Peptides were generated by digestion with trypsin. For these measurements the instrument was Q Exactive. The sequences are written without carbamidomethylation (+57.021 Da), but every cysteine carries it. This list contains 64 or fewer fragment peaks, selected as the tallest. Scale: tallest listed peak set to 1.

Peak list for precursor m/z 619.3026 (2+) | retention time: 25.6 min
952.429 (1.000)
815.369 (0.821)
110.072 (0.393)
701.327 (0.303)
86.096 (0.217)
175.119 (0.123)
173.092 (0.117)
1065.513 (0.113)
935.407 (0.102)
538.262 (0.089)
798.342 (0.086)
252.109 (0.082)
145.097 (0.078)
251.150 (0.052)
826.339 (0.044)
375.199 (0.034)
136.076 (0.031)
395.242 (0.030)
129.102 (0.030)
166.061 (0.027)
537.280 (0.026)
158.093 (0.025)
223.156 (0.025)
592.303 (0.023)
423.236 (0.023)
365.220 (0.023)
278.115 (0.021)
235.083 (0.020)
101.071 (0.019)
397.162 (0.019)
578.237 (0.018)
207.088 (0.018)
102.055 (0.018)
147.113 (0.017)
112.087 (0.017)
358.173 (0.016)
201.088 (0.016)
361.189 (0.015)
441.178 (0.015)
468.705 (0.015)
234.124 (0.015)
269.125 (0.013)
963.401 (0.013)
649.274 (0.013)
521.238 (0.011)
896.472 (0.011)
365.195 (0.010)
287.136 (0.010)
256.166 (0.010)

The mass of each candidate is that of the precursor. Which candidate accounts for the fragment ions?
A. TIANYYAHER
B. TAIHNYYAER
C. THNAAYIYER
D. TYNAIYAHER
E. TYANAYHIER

Answer: B
Ion types: b and y; matched: 2 for A, 10 for B, 1 for C, 1 for D and 2 for E.

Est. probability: 99%
Peak labels: 952.429 y7, 815.369 y6, 110.072 immonium H, 701.327 y5, 86.096 immonium L/I, 175.119 y1, 173.092 b2, 1065.513 y8, 935.407 y7-NH3, 538.262 y4, 798.342 y6-NH3, 252.109 int. HN, 145.097 a2, 251.150 int. IH, 375.199 y3, 136.076 immonium Y, 395.242 a4, 537.280 b5, 158.093 y1-NH3, 223.156 int. IH-CO, 423.236 b4, 278.115 int. NY, 578.237 int. HNYY, 102.055 immonium E, 112.087 immonium R-NH3, 358.173 y3-NH3, 201.088 int. AE, 441.178 int. NYY, 521.238 y4-NH3, 365.195 int. IHN, 287.136 y2-NH3